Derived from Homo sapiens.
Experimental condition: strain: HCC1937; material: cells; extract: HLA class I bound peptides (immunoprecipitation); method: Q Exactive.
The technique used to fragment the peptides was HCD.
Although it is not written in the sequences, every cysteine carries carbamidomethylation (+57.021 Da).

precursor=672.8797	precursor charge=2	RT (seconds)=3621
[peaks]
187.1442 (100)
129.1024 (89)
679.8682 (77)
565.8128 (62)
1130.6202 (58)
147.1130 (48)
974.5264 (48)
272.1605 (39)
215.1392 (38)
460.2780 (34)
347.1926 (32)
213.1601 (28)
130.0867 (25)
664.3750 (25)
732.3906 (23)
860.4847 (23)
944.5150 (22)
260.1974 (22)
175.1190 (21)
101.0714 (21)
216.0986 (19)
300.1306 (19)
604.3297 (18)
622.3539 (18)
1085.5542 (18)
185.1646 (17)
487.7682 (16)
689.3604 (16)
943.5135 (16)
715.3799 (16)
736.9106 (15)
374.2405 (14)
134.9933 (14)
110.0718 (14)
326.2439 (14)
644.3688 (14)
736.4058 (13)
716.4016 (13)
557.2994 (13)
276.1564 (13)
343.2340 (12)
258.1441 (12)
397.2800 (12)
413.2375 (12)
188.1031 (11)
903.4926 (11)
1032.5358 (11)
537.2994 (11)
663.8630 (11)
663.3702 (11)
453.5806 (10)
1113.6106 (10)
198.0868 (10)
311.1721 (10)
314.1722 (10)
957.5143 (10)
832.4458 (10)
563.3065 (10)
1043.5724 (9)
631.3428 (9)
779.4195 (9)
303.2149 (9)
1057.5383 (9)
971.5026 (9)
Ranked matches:
1) TLGVNKQTENLK (almost certain)
Mods: none | Calculated monoisotopic mass: 1343.7409 Da | Precursor error: +2.9 ppm | Share of listed intensity explained: 50% | Bonds covered: 10 of 11 | From protein: Protein FAM83B (FAM83B, Q5T0W9) | Location: 641-652 | Measured neutral mass: 1343.745 Da
Matched peaks: y1 at 147.1130 | y2 at 260.1974 | y3 at 374.2405 | y5 at 604.3297 | y6 at 732.3906 | y7 at 860.4847 | y8 at 974.5264 | y8^2+ at 487.7682 | y9^2+ at 537.2994 | y10 at 1130.6202 | y10^2+ at 565.8128 | y11^2+ at 622.3539 | b2 at 215.1392 | b3 at 272.1605 | b10 at 1085.5542 | y1-18 at 129.1024 | y1-17 at 130.0867 | y10-17^2+ at 557.2994 | a2 at 187.1442 | imm(Q) at 101.0714